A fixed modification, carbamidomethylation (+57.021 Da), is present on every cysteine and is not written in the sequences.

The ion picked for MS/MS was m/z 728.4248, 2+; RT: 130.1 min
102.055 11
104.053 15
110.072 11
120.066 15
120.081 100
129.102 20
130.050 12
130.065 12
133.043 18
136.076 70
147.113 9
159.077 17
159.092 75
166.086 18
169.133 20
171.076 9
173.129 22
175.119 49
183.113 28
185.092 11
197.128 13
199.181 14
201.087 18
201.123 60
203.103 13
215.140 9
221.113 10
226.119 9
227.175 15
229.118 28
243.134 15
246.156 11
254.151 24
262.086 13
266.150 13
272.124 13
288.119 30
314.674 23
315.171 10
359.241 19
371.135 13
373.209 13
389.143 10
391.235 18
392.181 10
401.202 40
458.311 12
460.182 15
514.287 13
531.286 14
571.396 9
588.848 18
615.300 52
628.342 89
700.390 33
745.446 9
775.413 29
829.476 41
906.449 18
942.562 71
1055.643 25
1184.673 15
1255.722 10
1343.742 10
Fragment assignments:
y1	175.119
y2	246.156
y3	359.241
y4	458.311
y5	571.396
y7	829.476
y8	942.562
y9	1055.643
y11	1255.722
b2	201.123
b4	401.202
b5	514.287
b2-H2O	183.113
b3-H2O	254.151
a2	173.129
a4	373.209
internal SAE	288.119
Imm-E	102.055
Possible peptides:
#1 ISAEILEELVLAR 99%
Chemical formula: C65H114N16O21
Monoisotopic mass: 1454.8344 Da
Error: +0.4 ppm
Protein: malate synthase (NEMVEDRAFT_v1g107098, A7S756)
Residues: 488-500
Neutral mass: 1454.835 Da

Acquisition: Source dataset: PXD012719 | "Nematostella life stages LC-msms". The sample originates from Nematostella vectensis. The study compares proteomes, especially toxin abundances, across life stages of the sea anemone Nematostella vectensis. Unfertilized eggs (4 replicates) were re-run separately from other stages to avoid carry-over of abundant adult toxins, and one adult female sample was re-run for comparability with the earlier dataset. The proteins underwent trypsin digestion. The measurements used Q Exactive as the mass spectrometer and HCD for fragmentation.